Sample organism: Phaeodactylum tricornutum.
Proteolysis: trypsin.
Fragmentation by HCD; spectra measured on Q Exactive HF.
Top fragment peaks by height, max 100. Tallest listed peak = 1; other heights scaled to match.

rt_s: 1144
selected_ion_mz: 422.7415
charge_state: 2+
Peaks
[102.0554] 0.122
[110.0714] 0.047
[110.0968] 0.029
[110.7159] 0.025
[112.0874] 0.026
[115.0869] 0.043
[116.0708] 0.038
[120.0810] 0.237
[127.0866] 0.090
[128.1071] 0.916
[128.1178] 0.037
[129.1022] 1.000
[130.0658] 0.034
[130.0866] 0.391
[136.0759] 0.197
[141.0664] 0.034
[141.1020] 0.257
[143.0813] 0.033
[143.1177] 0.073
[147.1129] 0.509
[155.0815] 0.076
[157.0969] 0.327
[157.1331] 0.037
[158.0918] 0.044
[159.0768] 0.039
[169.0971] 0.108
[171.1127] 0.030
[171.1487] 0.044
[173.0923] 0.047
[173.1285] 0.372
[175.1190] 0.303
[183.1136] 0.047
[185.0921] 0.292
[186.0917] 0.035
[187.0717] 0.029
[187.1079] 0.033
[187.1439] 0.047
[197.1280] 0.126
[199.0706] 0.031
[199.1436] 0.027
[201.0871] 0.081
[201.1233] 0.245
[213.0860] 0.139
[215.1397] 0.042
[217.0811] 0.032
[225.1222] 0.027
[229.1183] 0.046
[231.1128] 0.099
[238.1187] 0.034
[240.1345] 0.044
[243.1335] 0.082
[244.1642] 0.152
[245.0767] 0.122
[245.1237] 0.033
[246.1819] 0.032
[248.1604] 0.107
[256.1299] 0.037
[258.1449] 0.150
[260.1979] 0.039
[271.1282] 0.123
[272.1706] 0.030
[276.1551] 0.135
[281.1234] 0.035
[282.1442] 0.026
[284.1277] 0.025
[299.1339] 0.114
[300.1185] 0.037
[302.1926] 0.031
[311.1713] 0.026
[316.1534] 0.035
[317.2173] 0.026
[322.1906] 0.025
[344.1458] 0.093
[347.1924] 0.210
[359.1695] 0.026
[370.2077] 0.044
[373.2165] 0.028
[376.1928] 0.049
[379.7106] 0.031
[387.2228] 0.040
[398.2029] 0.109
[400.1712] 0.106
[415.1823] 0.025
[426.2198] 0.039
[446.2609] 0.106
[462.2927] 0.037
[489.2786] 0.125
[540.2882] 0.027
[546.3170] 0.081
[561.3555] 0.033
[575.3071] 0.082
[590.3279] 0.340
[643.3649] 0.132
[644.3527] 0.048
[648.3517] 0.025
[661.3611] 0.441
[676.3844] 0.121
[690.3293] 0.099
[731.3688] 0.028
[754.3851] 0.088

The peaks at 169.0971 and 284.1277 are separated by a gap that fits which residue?
The spacing of 115.0306 matches aspartate (D), whose residue mass is 115.0269.

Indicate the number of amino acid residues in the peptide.
The peptide is 8 residues long.

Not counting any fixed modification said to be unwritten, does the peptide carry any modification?
Nope.

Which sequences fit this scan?
APDVTLTK, almost certain, 99%

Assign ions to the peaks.
y1-H2O (129.1022) | y1 (147.1129) | y1-NH3 (130.0866) | a2 (141.1020) | y6 (676.3844) | b2 (169.0971) | y2 (248.1604) | y7^2+ (387.2228) | y4 (462.2927) | a3 (256.1299) | y5 (561.3555) | b3 (284.1277)

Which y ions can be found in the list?
y1, y2, y4, y5, y6 and y7.

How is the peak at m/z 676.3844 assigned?
That's y6 at m/z 676.3844, in other words the last 6 residues (DVTLTK), charge 1+.